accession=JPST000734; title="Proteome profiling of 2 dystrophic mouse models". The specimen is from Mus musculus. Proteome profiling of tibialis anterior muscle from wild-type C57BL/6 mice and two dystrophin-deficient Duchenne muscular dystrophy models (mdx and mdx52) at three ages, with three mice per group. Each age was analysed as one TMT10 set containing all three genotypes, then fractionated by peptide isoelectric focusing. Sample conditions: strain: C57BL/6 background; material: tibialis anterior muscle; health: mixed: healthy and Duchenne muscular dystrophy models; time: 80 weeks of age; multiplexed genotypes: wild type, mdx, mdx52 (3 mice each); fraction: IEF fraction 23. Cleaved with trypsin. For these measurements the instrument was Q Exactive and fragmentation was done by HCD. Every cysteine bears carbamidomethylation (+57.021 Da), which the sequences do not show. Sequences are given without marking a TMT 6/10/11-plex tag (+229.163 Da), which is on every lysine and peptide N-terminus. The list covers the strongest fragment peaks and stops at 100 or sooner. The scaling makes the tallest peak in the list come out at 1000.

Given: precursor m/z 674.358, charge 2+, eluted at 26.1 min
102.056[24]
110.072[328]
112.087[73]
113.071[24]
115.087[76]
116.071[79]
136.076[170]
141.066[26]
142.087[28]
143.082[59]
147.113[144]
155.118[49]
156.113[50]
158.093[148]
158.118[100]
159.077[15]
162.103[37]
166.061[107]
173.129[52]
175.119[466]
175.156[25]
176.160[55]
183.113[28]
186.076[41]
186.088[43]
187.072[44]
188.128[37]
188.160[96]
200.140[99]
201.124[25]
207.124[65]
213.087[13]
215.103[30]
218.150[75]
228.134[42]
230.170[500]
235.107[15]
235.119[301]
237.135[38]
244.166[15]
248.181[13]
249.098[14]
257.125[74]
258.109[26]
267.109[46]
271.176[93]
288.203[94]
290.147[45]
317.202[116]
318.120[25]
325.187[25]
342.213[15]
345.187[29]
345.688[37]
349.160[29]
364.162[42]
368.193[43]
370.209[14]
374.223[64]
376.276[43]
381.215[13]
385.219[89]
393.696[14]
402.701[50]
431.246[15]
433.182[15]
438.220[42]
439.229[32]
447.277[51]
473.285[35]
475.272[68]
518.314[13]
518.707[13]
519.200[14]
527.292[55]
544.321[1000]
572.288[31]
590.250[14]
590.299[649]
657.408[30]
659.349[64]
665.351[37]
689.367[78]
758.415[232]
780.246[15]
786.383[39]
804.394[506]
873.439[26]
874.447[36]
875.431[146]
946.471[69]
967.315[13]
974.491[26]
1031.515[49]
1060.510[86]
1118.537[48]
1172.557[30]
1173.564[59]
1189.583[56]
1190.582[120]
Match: SGTDVDAANLR
Confidence: 99%
Next best: -
Modifications: only the fixed ones
Formula: C52[13C]4H95N16[15N]O21
Intensity explained: 64%
Backbone bonds with an ion: 10 of 10
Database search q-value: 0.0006
Species: Mus musculus
Observed mass: 1346.701 Da
Residues whose order the peaks leave open: none
Peaks accounted for: 112.087 -> immonium R-NH3, 115.087 -> internal-AA-CO, 141.066 -> internal-GT-H2O, 143.082 -> internal-AA, 158.093 -> y1-NH3, 159.077 -> internal-GT, 175.119 -> y1, 186.088 -> internal-AN, 187.072 -> internal-DA, 200.140 -> internal-NL-CO, 215.103 -> internal-DV, 228.134 -> internal-NL, 230.170 -> cleaved tag, 257.125 -> internal-AAN, 258.109 -> internal-DAA, 271.176 -> y2-NH3, 288.203 -> y2, 317.202 -> b1, 370.209 -> internal-AANL, 374.223 -> b2, 385.219 -> y3-NH3, 447.277 -> a3, 473.285 -> y4, 475.272 -> b3, 527.292 -> y5-NH3, 544.321 -> y5, 572.288 -> b4-H2O, 590.299 -> b4, 659.349 -> y6, 665.351 -> prec-H2O^2+, 689.367 -> b5, 758.415 -> y7, 786.383 -> b6-H2O, 804.394 -> b6, 873.439 -> y8, 875.431 -> b7, 946.471 -> b8, 974.491 -> y9, 1031.515 -> y10, 1060.510 -> b9